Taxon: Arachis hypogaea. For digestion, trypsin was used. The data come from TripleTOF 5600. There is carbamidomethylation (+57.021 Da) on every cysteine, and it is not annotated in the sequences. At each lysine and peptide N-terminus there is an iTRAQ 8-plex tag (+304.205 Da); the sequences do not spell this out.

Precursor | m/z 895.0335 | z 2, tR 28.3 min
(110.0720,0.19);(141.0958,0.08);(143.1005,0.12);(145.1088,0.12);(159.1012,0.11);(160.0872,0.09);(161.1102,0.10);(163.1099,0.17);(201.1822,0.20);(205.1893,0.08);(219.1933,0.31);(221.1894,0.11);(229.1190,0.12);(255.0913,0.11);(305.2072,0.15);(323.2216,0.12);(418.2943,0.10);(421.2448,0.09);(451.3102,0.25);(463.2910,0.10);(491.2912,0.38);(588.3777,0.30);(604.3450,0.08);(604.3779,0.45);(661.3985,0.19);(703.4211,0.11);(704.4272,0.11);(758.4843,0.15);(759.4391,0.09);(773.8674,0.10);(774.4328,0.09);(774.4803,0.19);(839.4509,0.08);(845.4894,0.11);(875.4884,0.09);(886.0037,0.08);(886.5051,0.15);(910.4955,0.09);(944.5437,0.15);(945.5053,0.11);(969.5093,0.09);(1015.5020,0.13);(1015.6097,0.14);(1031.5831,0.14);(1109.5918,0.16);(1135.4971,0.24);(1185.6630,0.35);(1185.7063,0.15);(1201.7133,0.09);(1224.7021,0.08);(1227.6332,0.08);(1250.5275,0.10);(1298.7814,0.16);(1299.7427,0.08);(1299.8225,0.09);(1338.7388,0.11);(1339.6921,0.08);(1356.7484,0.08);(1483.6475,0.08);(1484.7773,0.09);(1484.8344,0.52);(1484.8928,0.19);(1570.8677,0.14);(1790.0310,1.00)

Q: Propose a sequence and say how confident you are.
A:
1. WIGLAGEGLHK: near certain

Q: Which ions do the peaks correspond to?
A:
110.07,imm H
463.29,a(1)
491.29,b(1)
588.38,y(2)
604.38,b(2)
661.40,b(3)
758.48,y(4)
774.48,b(4)
944.54,y(6)
1031.58,b(7)
1185.71,y(9)
1298.78,y(10)
1338.74,b(10)

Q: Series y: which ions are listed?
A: y2, y4, y6, y9 and y10.

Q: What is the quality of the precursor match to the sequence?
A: The deviation from the calculated m/z of 895.0327 is +0.9 ppm.

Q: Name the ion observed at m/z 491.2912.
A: The peak at m/z 491.2912 belongs to b(1), i.e. the first residue (W), charge 1+.

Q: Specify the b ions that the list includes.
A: b1, b2, b3, b4, b7 and b10.